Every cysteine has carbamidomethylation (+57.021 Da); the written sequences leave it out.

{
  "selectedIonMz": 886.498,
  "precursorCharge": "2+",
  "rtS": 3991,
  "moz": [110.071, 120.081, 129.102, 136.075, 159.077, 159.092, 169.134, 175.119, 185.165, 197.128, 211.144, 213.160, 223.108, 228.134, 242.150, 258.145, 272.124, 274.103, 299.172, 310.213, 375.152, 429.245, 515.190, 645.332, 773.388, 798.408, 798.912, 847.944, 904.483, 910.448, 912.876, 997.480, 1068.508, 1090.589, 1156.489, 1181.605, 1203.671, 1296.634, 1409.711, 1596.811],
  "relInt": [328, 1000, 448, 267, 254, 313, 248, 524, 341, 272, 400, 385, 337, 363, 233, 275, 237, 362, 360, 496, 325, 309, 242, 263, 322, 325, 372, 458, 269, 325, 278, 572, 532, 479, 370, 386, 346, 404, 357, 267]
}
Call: ALGVDILTGFGSVLGPQK
P(correct): 50%
Next best: ALGVDILIGFGSSLGPQK 10%
The fragments do not clearly separate these candidates.
Peaks accounted for for the first candidate:
  429.25 y4
  1090.59 y11
  1203.67 y12
  242.15 b3
  129.10 y1-H2O
  258.15 y2-NH3
  120.08 imm(F)

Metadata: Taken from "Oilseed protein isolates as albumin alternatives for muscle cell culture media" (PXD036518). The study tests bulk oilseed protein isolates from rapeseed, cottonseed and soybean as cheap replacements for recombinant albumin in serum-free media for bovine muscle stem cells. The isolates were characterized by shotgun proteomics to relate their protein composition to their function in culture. Sample details: organism: Brassica napus; material: rapeseed protein isolate; extract: alkaline extraction, acid precipitation, soluble at pH 7.2, ultrafiltration 3 kDa. The digesting enzyme was trypsin. Peptides were fragmented with HCD and the spectra were recorded on Orbitrap Exploris 480.